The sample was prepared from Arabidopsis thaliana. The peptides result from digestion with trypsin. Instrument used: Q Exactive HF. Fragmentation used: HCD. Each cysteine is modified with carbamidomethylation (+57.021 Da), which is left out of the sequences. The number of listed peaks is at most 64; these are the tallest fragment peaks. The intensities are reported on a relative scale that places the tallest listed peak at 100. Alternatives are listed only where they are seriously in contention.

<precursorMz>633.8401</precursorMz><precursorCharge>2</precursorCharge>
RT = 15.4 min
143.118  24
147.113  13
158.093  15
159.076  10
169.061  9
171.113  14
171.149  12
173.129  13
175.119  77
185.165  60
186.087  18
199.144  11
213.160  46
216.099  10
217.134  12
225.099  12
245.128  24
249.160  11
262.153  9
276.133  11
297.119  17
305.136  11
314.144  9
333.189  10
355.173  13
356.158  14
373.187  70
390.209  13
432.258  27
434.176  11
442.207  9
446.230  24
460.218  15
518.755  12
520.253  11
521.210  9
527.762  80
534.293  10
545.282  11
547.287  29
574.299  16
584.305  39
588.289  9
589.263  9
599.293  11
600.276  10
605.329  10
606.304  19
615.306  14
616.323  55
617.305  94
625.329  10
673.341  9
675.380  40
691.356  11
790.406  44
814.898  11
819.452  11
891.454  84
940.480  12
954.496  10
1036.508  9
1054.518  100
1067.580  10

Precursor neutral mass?
Mass (neutral) 1265.666 Da, computed as (m/z − 1.00728) × 2.

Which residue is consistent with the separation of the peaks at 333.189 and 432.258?
The residue matching the gap of 99.069 is valine (V), residue mass 99.068.

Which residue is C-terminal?
R, that is, arginine.

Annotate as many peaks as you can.
175.119 = y_1; 333.189 = y_3; 432.258 = y_4; 547.287 = y_5; 675.380 = y_6; 790.406 = y_7; 891.454 = y_8; 446.230 = y_8^2; 1054.518 = y_9; 527.762 = y_9^2; 584.305 = y_10^2; 213.160 = b_2; 158.093 = y_1-17; 1036.508 = y_9-18; 518.755 = y_9-18^2; 185.165 = a_2; 625.329 = precursor-17^2; 159.076 = internal-SA

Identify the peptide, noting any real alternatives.
VLYTDKDVSAR
Chance of being right: 99%

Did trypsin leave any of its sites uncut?
n = 1; after K6.